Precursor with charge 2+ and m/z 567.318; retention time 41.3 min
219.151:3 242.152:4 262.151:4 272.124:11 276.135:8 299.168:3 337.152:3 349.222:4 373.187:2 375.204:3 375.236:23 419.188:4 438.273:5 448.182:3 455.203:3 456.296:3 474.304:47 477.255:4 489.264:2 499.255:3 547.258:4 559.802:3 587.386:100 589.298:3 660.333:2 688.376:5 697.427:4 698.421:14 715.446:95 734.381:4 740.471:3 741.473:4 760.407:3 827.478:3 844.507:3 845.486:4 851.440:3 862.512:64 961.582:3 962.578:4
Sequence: GDVFQLVLSR - very high
Chemical formula: C51H84N14O15
Calculated monoisotopic mass: 1132.6241 Da
Intensity explained: 86%
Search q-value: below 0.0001
Precursor neutral mass: 1132.621 Da
Ion assignments: y2 at 262.151; y3 at 375.236; y4 at 474.304; y5 at 587.386; y6 at 715.446; y7 at 862.512; y8 at 961.582; b3 at 272.124; b4 at 419.188; b5 at 547.258; b6 at 660.333; y4-H2O at 456.296; y6-H2O at 697.427; y6-NH3 at 698.421; y6-H2O 2+ at 349.222; y7-H2O at 844.507; y7-NH3 at 845.486; QL internal at 242.152; FQ internal at 276.135; VFQ internal at 375.204

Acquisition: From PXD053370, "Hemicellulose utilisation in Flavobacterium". Species of origin: Flavobacterium sp. F52. Sample conditions: material: whole cells; medium: minimal A medium with glucose. The peptides come from proteins digested with trypsin. Tandem mass spectra were obtained on Orbitrap Fusion.